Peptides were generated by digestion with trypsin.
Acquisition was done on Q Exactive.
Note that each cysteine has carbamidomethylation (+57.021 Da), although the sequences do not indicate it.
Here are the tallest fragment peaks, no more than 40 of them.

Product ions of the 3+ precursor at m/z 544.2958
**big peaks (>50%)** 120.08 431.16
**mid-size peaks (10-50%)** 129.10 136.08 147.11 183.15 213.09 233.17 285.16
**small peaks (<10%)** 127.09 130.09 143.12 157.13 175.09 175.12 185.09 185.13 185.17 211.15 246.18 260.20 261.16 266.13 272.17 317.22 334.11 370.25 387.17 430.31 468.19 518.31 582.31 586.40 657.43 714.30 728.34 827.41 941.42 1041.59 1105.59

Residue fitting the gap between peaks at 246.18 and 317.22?
Taking the difference yields 71.04, in agreement with alanine (A), residue mass 71.04.

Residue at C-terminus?
K = lysine.

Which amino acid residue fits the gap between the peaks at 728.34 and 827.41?
The observed gap, 99.07, agrees with the residue mass of valine (V), 99.07.

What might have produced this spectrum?
FIAGHSDVM[Oxidation]AGVLAVK
Posterior probability: 99%
Could also be: nothing close

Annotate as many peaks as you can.
imm(F) 120.08, y1-H2O+ 129.10, y1-NH3+ 130.09, y1+ 147.11, a2+ 233.17, y2+ 246.18, b2+ 261.16, AGH internal 266.13, y3+ 317.22, y4+ 430.31, y6+ 586.40, y7+ 657.43, b7+ 728.34, b8+ 827.41